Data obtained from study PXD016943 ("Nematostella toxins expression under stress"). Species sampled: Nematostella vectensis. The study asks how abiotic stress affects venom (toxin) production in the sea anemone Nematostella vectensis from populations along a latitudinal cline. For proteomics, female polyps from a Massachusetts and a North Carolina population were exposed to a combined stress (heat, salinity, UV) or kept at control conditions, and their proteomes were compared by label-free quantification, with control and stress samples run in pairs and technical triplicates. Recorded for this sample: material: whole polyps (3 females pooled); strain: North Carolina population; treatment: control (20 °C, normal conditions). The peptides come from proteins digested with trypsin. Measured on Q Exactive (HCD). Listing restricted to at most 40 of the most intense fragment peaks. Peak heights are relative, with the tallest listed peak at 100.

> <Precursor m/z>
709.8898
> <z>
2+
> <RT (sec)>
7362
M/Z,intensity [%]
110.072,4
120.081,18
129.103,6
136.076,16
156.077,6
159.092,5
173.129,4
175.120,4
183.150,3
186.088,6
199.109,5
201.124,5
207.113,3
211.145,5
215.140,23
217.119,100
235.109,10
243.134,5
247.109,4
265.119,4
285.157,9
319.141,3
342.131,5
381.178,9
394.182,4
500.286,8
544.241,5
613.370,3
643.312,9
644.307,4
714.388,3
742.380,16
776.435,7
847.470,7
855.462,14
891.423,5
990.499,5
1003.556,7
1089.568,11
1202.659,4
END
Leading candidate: YALPPGEYVVIPT
Conf.: leaning
Peaks accounted for: Y immonium (136.076), internal-LP-CO (183.150), y2-H2O (199.109), a2 (207.113), internal-LP (211.145), y2 (217.119), b2 (235.109), internal-PPGE (381.178), internal-PPGEY (544.241), internal-PPGEYV (643.312), b8 (891.423), b9 (990.499), b10 (1089.568), b11 (1202.659)